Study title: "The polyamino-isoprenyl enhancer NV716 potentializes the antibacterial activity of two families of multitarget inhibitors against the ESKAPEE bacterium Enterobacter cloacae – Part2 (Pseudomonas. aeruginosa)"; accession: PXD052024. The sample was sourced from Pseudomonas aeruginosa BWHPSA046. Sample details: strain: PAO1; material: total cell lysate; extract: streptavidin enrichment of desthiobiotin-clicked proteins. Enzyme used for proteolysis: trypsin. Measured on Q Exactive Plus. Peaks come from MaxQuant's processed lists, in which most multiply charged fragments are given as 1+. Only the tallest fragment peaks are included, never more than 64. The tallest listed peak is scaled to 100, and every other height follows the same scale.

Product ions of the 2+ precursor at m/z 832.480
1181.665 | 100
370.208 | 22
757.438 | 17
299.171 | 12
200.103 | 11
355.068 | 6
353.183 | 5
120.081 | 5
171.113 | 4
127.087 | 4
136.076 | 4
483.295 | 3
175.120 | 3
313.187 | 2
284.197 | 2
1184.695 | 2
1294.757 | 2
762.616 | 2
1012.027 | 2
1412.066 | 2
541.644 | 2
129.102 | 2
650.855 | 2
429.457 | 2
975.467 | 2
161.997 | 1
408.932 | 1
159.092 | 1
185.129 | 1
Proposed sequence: AQVAIPVLDFPIPGAR [90%]
Modified residues: none
Chemical formula: C78H126N20O20
Cleavages seen: 6 of 15
Measured neutral mass: 1662.945 Da
Fragment annotation:
1181.665 | 100 [y11]
370.208 | 22 [b4]
757.438 | 17 [y7]
299.171 | 12 [b3]
200.103 | 11 [b2]
355.068 | 6 [none]
353.183 | 5 [b4-NH3]
120.081 | 5 [Imm-F]
171.113 | 4 [int(VA)]
127.087 | 4 [none]
136.076 | 4 [none]
483.295 | 3 [b5]
175.120 | 3 [y1]
313.187 | 2 [none]
284.197 | 2 [int(VAI)]
1184.695 | 2 [none]
1294.757 | 2 [y12]
762.616 | 2 [none]
1012.027 | 2 [none]
1412.066 | 2 [none]
541.644 | 2 [none]
129.102 | 2 [none]
650.855 | 2 [none]
429.457 | 2 [none]
975.467 | 2 [none]
161.997 | 1 [none]
408.932 | 1 [none]
159.092 | 1 [none]
185.129 | 1 [int(AI)]